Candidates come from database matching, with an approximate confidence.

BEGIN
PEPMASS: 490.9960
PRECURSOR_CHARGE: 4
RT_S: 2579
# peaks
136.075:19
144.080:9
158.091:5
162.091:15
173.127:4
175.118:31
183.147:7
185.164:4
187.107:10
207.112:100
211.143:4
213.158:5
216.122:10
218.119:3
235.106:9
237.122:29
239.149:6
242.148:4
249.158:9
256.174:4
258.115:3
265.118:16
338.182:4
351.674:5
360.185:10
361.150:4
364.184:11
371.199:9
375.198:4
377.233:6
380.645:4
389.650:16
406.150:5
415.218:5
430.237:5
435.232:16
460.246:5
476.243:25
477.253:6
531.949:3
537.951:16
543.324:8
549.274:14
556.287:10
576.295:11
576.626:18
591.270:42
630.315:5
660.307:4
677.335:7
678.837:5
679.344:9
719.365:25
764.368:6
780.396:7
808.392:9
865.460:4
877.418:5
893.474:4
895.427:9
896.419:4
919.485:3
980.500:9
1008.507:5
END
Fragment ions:
158.091: y1-NH3
175.118: y1
207.112: a2
235.106: b2
256.174: internal VR
351.674: y6-NH3++
360.185: y6++
371.199: internal DVR
375.198: y3
460.246: y8++
476.243: y4
537.951: y15+++
576.295: y16+++
576.626: y16+++ M+1
591.270: y5
630.315: y12++
677.335: b13-NH3++
678.837: y13++
719.365: y6
895.427: b9-H2O
896.419: b9-NH3
919.485: y8
Ranking:
  SFDVRPPGGESLKDTAER, 0.99
Formula: C83H133N25O30; Monoisotopic mass: 1959.9650 Da; Matched intensity: 51%; Backbone bonds with an ion: 10 of 17; From protein: 2,3-bisphosphoglycerate-dependent phosphoglycerate mutase (gpmA, A0A0K2G771); Organism: Nitrospira moscoviensis; Order not fixed by the main ion series: S1-F2, V4-R5, P7-E10, S11-L12, A16-E17

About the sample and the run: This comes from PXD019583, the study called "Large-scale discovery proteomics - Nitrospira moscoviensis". The sample was sourced from Nitrospira moscoviensis. Sample details: run type: fraction series; strain: M-1; genome: NZ_CP011801.1; material: cells; medium: NOB mineral salts medium with nitrite; setting: membrane bioreactor, steady state; extract: soluble protein fraction, high pH reversed-phase fractionated; fraction: high pH fraction 4. Proteins were subjected to digestion with trypsin. Data were collected on Q Exactive.